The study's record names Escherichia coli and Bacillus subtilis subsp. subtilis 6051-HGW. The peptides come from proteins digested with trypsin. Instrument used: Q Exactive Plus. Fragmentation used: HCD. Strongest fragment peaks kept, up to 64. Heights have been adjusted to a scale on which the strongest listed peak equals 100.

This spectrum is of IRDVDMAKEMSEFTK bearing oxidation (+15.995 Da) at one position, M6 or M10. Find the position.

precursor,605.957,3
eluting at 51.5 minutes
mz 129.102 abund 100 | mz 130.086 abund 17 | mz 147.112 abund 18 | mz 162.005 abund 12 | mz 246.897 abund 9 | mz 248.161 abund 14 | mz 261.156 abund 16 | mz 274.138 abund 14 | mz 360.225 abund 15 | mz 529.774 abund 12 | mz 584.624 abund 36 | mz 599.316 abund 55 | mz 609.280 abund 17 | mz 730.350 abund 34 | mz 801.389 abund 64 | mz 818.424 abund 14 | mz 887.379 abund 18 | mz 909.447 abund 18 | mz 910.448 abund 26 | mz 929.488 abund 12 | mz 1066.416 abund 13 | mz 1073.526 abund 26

Result: site M10, IRDVDMAKEM[Oxidation]SEFTK. On the basis of b6 at 730.350, b7 at 801.389 and y7 at 887.379, the site that fits is M10, not M6.

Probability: 0.99
Peak labels: 129.102: y1-18 | 130.086: y1-17 | 147.112: y1 | 248.161: y2 | 529.774: b9(2+) | 584.624: p-64(3+) | 599.316: b5 | 609.280: y10(2+) | 730.350: b6 | 801.389: b7 | 887.379: y7 | 929.488: b8